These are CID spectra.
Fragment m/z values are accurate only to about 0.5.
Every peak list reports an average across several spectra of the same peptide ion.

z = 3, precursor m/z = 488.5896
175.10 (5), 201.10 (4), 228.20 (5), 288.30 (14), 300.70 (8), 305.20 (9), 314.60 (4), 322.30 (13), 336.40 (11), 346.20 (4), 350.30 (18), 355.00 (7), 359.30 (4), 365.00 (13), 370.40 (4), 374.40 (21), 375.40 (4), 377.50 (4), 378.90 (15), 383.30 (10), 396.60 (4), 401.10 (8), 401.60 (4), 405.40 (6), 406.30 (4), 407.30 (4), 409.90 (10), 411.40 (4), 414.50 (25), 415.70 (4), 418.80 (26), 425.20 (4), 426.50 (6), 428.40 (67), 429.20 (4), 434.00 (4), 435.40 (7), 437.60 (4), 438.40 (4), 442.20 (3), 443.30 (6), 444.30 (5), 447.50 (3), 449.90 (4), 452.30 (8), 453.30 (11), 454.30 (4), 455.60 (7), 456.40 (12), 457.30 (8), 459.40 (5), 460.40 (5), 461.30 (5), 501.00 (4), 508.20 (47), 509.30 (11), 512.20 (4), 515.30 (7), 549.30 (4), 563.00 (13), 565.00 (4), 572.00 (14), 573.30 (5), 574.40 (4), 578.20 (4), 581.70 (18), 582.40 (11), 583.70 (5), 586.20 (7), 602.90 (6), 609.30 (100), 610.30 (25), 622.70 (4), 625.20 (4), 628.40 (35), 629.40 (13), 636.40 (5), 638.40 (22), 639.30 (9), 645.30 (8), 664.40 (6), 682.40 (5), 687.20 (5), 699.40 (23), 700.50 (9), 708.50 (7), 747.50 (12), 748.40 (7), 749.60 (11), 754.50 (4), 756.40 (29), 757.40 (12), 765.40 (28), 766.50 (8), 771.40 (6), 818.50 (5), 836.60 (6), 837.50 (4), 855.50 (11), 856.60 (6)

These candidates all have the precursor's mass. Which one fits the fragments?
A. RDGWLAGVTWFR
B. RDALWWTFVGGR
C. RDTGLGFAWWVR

A - RDGWLAGVTWFR. Matching b and y ions: 22 for A, 7 for B and 10 for C.

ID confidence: 99%
Fragment matches: 175.10 y1 | 305.20 y2-NH3 or y4++ | 322.30 y2 | 350.30 b6++ | 374.40 y6-H2O++ | 378.90 b7++ | 383.30 y6++ | 409.90 y7-H2O++ | 418.80 y7++ | 428.40 b8++ | 508.20 y3 | 509.30 y3 13C | 515.30 b4 | 563.00 b10-H2O++ | 572.00 b10++ | 609.30 y4 | 628.40 b5 | 629.40 b5 13C | 699.40 b6 | 700.50 b6 13C | 708.50 y5 | 756.40 b7 | 757.40 b7 13C | 765.40 y6 | 766.50 y6 13C | 855.50 b8 | 856.60 b8 13C